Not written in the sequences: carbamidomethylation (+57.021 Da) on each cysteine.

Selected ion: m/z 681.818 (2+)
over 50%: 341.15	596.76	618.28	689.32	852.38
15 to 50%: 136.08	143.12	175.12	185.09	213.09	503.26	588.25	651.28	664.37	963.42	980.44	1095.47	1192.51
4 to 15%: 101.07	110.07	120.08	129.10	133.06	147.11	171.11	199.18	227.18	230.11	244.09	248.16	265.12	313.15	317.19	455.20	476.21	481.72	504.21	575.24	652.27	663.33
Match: GLPDQYADGEAAR (prob. 99%)
Formula: C57H87N17O22; Theoretical neutral mass: 1361.6212 Da; Cleavages seen: 9 of 12; Protein match: Glycine N-methyltransferase (GNMT, Q14749); Species: Homo sapiens; Measured neutral mass: 1361.621 Da; Residues whose order the peaks leave open: G1-L2, G9-E10
Peaks accounted for:
596.76 → y11++
689.32 → y7+
618.28 → y6+
341.15 → internal PDQ
852.38 → y8+
503.26 → y5+
213.09 → internal PD
143.12 → a2+
1095.47 → y10+
175.12 → y1+
980.44 → y9+
136.08 → Y immonium
1192.51 → y11+
588.25 → y11-NH3++
963.42 → y9-NH3+
185.09 → internal PD-CO
101.07 → Q immonium
504.21 → internal PDQY
171.11 → b2+
317.19 → y3+
481.72 → y9-H2O++
244.09 → internal DQ
575.24 → internal PDQYA

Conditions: Organism(s): Homo sapiens. Fragmentation method: HCD.